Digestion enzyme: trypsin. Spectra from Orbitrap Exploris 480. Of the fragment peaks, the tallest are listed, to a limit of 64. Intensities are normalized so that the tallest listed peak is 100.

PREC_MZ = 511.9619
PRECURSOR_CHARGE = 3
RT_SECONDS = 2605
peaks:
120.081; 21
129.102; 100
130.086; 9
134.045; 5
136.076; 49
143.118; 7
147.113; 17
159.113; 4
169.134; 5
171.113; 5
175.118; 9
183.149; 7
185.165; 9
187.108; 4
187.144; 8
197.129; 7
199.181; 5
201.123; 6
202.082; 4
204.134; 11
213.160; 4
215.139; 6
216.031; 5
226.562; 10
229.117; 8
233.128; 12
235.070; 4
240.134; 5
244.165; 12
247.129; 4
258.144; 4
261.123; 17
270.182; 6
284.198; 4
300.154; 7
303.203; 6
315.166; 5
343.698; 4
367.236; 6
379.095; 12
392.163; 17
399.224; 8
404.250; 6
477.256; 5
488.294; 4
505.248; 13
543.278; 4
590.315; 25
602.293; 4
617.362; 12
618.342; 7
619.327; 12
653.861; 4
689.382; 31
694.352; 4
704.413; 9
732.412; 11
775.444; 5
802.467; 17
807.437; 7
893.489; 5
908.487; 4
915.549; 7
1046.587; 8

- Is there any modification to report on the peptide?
  No.

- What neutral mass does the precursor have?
  With 1.00728 as the proton mass, (m/z − 1.00728) × 3 = 1532.864 Da.

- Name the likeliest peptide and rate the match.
  #1 KVPYMIIVGEKEK: 0.99

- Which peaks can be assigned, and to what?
  * 129.10 = y1-H2O
* 130.09 = y1-NH3
* 136.08 = immonium Y
* 147.11 = y1
* 258.14 = y2-H2O
* 270.18 = int IVG
* 315.17 = int GEK
* 392.16 = int PYM
* 399.22 = int IVGE
* 404.25 = y3
* 505.25 = int PYMI
* 590.32 = y5
* 619.33 = b5
* 653.86 = y11^2+
* 689.38 = y6
* 704.41 = a6
* 732.41 = b6
* 802.47 = y7
* 915.55 = y8
* 1046.59 = y9

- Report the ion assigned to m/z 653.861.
  For m/z 653.861, the assignment is y11^2+: the last 11 residues (PYMIIVGEKEK), charge 2+.

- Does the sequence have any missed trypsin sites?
  2 (after K1 and K11).

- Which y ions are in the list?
  y1, y3, y5, y6, y7, y8, y9 and y11.